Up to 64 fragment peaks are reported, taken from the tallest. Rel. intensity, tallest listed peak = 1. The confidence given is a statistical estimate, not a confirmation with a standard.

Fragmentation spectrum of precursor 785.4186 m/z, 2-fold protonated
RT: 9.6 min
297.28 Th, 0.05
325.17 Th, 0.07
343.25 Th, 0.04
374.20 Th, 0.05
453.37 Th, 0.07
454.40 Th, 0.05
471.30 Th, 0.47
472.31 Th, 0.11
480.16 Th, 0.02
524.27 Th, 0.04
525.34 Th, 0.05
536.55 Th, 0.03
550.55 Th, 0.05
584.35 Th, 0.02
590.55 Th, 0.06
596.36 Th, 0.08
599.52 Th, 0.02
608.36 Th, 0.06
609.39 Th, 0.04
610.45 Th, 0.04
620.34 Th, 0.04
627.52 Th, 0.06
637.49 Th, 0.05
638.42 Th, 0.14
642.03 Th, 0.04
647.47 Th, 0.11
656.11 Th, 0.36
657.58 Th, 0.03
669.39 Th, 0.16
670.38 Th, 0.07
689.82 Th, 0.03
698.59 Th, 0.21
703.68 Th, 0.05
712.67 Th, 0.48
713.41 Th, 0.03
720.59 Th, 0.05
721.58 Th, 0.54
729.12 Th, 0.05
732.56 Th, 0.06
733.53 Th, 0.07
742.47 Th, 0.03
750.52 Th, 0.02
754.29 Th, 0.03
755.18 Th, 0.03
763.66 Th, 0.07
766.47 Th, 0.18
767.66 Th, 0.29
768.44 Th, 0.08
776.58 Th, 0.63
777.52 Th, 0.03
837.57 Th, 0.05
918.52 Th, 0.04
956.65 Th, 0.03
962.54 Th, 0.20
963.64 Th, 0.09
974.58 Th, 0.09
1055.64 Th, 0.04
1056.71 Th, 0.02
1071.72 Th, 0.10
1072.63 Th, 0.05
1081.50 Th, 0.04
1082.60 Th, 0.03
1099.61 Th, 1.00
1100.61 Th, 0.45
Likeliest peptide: IYYRHTQHPGGLK
How sure: 99%
Matched intensity: 60% | Bonds covered: 8 of 12 | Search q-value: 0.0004 | Source protein: Large ribosomal subunit protein uL13 (rplM, P70974) | Protein positions: 74-86 | Protein's organism: Bacillus subtilis | Measured neutral mass: 1568.823 Da | Order taken from the database: I1-Y2, Y3-R4, T6-Q7
Annotation:
| m/z | ion |
|---|---|
| 374.20 | y4 |
| 471.30 | y5 |
| 608.36 | y6 |
| 837.57 | y8 |
| 974.58 | y9 |
| 647.47 | y11^2 |
| 596.36 | b4 |
| 733.53 | b5 |
| 962.54 | b7 |
| 1099.61 | b8 |
| 656.11 | b11^2 |
| 712.67 | b12^2 |
| 453.37 | y5-18 |
| 956.65 | y9-18 |
| 638.42 | y11-18^2 |
| 1081.50 | b8-18 |
| 776.58 | precursor-18^2 |
| 472.31 | y5 iso1 |
| 963.64 | b7 iso1 |
| 1100.61 | b8 iso1 |

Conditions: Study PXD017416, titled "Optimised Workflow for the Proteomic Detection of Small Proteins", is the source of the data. The sample was sourced from Bacillus subtilis subsp. subtilis str. 168. Experimental condition: strain: 168 trp+; material: cells (intracellular proteins); extract: Lys-C digest; method: LTQ Orbitrap Elite, CID. Fragmentation mode: CID. Low-resolution MS/MS; allow 0.5 m/z on fragment masses.